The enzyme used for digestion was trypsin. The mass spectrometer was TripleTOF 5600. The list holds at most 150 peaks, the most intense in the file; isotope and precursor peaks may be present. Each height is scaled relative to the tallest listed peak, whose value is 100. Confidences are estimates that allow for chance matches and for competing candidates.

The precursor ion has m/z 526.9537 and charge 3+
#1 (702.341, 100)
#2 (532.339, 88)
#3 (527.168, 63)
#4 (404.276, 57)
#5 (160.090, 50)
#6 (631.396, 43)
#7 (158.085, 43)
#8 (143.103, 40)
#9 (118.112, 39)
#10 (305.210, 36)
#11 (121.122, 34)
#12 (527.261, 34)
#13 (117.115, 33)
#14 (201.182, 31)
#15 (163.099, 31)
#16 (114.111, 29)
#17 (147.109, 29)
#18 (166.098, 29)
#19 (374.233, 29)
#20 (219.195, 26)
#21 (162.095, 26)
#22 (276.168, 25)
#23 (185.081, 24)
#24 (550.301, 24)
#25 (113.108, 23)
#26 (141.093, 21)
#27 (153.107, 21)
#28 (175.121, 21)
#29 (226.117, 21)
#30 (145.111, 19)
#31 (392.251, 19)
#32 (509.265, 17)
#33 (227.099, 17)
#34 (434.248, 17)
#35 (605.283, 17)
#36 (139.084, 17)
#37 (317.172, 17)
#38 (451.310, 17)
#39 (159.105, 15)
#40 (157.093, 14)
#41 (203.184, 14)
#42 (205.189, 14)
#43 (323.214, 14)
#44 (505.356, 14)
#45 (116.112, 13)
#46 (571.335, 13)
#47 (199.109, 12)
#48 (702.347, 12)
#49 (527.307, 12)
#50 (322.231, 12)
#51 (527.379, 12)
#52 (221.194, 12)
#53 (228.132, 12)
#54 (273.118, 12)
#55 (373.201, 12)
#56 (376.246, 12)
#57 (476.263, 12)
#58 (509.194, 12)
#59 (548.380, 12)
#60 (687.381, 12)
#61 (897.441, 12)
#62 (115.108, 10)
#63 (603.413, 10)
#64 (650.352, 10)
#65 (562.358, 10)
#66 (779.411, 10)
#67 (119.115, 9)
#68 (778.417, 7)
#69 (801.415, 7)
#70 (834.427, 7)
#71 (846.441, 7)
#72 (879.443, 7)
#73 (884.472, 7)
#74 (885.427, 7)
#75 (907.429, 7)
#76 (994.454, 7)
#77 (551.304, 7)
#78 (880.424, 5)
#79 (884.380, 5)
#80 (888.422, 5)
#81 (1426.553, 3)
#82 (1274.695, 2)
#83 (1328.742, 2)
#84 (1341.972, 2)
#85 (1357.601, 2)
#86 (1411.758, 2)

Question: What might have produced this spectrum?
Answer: [iTRAQ8plex]-VQVM[Oxidation]VPEAETR, probability 0.99

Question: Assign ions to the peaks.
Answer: 113.108: reporter ion; 114.111: reporter ion; 115.108: reporter ion; 116.112: reporter ion; 117.115: reporter ion; 118.112: reporter ion; 119.115: reporter ion; 121.122: reporter ion; 175.121: y1; 276.168: y2; 305.210: tag ion; 404.276: b1; 532.339: b2; 603.413: a3; 605.283: y5; 631.396: b3; 702.341: y6; 801.415: y7